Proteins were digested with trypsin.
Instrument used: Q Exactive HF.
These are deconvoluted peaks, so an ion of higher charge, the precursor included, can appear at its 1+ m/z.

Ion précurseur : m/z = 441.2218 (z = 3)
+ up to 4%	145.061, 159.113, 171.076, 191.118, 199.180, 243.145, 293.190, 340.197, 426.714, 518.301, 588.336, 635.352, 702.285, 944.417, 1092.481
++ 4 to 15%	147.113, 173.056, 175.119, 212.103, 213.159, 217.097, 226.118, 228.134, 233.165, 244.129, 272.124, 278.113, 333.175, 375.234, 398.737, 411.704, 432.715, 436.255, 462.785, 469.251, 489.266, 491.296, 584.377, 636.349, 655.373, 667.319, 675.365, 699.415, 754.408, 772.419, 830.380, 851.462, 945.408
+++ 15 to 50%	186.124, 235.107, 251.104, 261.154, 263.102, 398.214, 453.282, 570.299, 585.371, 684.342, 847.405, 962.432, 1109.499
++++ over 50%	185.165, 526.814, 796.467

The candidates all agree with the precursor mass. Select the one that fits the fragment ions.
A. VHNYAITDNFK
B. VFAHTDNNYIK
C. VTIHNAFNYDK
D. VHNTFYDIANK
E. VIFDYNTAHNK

E
b and y ions matched in the spectrum: 1 for A, 1 for B, 2 for C, 2 for D and 10 for E.

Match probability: 99%
Identified fragments:
y1 +K	147.113
y2 +N	261.154
y3 +H	398.214
y4 +A	469.251
y5 +T	570.299
y6 +N	684.342
y7 +Y	847.405
y8 +D	962.432
y9 +F	1109.499
b2 +VI	213.159
y2-H2O	243.145
y2-NH3	244.129
y6-NH3	667.319
y7-NH3	830.380
y8-H2O	944.417
y8-NH3	945.408
y9-NH3	1092.481
a2	185.165
internal FD-CO	235.107
internal FD	263.102
internal YN	278.113